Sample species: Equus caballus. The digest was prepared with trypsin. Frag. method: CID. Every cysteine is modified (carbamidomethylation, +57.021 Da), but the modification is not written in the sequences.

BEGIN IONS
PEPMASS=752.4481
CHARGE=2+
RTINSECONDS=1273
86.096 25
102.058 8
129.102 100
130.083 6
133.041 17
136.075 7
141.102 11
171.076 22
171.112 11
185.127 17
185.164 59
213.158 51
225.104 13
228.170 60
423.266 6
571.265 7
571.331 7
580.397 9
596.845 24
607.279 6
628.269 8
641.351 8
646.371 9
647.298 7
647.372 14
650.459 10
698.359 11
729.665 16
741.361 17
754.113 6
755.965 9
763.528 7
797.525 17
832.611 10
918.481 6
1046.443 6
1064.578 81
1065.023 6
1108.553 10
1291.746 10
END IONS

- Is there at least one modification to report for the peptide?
  No reportable modification.

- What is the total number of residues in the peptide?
  Peptide length = 13 residues.

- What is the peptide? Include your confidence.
    VIVKPLLLGCTYK 99%

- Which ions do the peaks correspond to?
  m/z 86.096: immonium L/I
m/z 129.102: y1-H2O
m/z 133.041: immonium C(cam)
m/z 136.075: immonium Y
m/z 171.112: int LG
m/z 185.164: a2
m/z 213.158: b2
m/z 228.170: int VK
m/z 571.265: y4
m/z 596.845: y10++
m/z 628.269: y5
m/z 646.371: y11++
m/z 650.459: b6
m/z 741.361: y6
m/z 1064.578: y9
m/z 1291.746: y11

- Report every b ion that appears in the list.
  b2 and b6.

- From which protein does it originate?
  Zonadhesin (ZAN, A0A9L0S0J2), residues 1913 to 1925.

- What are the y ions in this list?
  y4, y5, y6, y9, y10 and y11.

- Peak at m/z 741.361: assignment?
  That's y6 at m/z 741.361, in other words the last 6 residues (LGCTYK), charge 1+.